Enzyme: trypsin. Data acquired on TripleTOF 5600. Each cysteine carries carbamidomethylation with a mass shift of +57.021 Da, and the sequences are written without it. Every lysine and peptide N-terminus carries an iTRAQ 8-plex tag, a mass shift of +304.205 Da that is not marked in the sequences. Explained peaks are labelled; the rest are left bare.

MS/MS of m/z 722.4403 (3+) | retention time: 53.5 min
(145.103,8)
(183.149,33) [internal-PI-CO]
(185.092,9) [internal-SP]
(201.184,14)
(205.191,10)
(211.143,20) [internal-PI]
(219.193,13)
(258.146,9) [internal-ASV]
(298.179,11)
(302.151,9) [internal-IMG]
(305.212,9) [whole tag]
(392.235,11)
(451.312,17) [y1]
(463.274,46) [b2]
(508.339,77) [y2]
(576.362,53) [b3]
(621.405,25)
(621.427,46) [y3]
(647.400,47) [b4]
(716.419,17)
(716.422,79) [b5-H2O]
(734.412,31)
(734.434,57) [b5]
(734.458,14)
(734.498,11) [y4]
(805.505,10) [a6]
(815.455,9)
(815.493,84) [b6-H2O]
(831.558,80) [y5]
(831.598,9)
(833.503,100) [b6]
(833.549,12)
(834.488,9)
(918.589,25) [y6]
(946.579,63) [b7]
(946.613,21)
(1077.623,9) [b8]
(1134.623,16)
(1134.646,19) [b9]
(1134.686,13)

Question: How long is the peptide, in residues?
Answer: Length: 16 residues.

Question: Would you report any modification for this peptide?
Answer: Negative.

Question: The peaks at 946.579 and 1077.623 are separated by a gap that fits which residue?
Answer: For a gap of 131.044, the match is methionine (M), with residue mass 131.040.

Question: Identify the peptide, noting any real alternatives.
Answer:
  SALASVIMGLSPILGK - high

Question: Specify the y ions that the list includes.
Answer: y1, y2, y3, y4, y5 and y6.

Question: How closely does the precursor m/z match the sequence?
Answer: The calculated m/z is 722.4444, so the error is -5.7 ppm.

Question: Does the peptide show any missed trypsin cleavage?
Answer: No missed cleavages.

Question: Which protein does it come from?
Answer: Protein phosphatase 2 scaffold subunit Aalpha (PPP2R1A, A0ABI8AHM3), residues 343 to 358.